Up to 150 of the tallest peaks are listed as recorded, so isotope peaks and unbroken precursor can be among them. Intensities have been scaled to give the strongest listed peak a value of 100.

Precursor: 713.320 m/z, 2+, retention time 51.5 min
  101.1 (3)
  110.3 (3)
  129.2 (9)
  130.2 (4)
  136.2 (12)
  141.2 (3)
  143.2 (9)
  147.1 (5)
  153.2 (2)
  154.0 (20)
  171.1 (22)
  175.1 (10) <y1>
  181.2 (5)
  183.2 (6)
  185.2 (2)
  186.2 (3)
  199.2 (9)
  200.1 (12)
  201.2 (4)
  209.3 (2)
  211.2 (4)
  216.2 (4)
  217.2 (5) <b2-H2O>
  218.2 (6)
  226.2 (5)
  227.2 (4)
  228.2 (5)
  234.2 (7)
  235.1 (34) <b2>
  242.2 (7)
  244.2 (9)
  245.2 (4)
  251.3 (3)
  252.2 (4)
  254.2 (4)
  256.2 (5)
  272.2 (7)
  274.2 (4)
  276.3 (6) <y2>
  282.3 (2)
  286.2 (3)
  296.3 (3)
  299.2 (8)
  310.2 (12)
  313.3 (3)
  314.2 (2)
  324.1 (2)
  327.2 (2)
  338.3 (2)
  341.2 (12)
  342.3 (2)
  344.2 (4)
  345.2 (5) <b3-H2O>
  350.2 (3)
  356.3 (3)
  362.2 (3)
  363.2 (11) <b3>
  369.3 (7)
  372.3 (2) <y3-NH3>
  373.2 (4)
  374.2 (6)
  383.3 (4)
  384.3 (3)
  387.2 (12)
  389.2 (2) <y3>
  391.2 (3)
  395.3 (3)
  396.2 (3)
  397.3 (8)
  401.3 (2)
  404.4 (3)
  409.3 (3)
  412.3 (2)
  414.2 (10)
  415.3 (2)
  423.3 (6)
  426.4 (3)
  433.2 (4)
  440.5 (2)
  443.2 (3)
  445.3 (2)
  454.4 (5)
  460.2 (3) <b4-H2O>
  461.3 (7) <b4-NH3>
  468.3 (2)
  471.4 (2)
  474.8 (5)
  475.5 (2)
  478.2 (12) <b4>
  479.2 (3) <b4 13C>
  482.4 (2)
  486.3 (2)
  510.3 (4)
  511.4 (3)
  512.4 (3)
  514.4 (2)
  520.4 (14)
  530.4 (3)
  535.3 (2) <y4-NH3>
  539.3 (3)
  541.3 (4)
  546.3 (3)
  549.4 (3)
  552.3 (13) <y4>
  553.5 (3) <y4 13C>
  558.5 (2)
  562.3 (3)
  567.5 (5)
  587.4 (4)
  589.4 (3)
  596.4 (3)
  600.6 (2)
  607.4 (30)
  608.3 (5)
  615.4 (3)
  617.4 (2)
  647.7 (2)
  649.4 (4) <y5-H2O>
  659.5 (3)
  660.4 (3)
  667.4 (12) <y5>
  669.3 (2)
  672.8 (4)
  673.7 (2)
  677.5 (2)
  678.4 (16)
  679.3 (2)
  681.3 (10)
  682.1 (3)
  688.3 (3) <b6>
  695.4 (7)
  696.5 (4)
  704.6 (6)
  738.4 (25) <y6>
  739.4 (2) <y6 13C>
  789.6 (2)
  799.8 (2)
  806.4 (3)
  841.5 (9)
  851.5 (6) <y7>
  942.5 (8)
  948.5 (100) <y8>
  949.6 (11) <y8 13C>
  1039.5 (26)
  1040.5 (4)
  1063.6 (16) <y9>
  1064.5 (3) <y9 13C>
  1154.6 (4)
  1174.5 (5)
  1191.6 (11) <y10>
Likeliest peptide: SM[Oxidation]QDPIADM[Dioxidation]LTR (prob. 85%)
Modifications: oxidation on M2 and dioxidation on M9
Calculated monoisotopic mass: 1424.6276 Da
Bonds covered: 10 of 11
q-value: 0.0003
Precursor neutral mass: 1424.625 Da

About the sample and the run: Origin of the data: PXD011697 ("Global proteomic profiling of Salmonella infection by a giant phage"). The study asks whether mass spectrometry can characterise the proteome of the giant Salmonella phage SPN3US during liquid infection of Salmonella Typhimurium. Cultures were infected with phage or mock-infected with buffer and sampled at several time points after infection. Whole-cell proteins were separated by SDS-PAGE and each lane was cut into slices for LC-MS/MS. Recorded for this sample: organism: Salmonella enterica serovar Typhimurium; material: cells; medium: M9CA medium with glucose. The digest was prepared with trypsin. Instrument used: Orbitrap Fusion Lumos. Fragments were measured at unit resolution, so match them within 0.5 m/z.